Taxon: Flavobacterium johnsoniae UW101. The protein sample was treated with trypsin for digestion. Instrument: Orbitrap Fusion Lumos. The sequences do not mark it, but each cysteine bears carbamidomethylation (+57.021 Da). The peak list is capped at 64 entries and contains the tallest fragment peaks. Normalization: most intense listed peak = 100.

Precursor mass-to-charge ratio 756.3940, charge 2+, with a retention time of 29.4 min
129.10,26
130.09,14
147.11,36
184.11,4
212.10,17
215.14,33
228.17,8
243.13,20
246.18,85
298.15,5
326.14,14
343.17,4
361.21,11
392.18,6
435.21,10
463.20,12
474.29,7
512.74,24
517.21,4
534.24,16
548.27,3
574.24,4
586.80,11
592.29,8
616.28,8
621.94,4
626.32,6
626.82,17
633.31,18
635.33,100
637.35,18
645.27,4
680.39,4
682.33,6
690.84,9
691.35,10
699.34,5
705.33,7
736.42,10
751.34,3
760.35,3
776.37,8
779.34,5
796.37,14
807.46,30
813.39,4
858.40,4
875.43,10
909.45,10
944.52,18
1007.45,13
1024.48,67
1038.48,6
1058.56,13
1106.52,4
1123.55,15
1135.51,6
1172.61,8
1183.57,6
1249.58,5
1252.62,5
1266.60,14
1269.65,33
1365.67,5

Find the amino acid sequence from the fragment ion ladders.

Precursor at m/z 756.3940 and 2+, hence neutral mass 1510.773 Da.

y series, read from the C-terminus, starting from water plus a proton (19.018):
y1 147.11: +128.09 = K
y2 246.18: +99.07 = V
y3 361.21: +115.03 = D
y4 474.29: +113.08 = L/I
y5 637.35: +163.06 = Y
y6 736.42: +99.07 = V
y7 807.46: +71.04 = A
y8 944.52: +137.06 = H
y9 1058.56: +114.04 = N
y10 1172.61: +114.05 = N
y11 1269.65: +97.04 = P
Beyond the last y ion, up to the whole peptide (MH+): 242.13 = perhaps E + L/I, or K + N (order unknown)

Reading the b ions from the N-terminus, with a proton (1.007) as the start:
b2 243.13: +242.12 = perhaps E + L/I, or K + N (order unknown)
b? 705.33: +462.20 = a gap, not read here
b? 776.37: +71.04 = A
b? 875.43: +99.06 = V
b? 1266.60: +391.17 = a gap, not read here
b? 1365.67: +99.07 = V
The gap from the last b ion to the whole peptide (MH+, less water) is 128.10, which corresponds to K

Combined: [gap 242.12]PNNHAVYLDVK. These steps give only the mass of each gap. Mass does not tell L from I, so L stands for either.

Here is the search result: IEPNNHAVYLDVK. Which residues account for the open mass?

Gap 242.12 -> IE (242.127)
The peptide's calculated mass is 1510.778 Da.

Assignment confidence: near certain
Peaks accounted for: y1 = 147.11; y2 = 246.18; y3 = 361.21; y4 = 474.29; y5 = 637.35; y6 = 736.42; y7 = 807.46; y8 = 944.52; y9 = 1058.56; y10 = 1172.61; y10++ = 586.80; y11 = 1269.65; y11++ = 635.33; b2 = 243.13; b6 = 705.33; b7 = 776.37; b8 = 875.43; b11 = 1266.60; b12 = 1365.67; y1-H2O = 129.10; y1-NH3 = 130.09; y2-H2O = 228.17; y11-NH3 = 1252.62; y11-H2O++ = 626.32; y11-NH3++ = 626.82; y12-H2O++ = 690.84; b8-NH3 = 858.40; b11-NH3 = 1249.58; a2 = 215.14; internal PN-CO = 184.11; internal PN = 212.10; internal PNN = 326.14; internal YLD = 392.18; internal PNNH = 463.20; internal PNNHA = 534.24; internal PNNHAV = 633.31; y12-H2O++ isotope = 691.35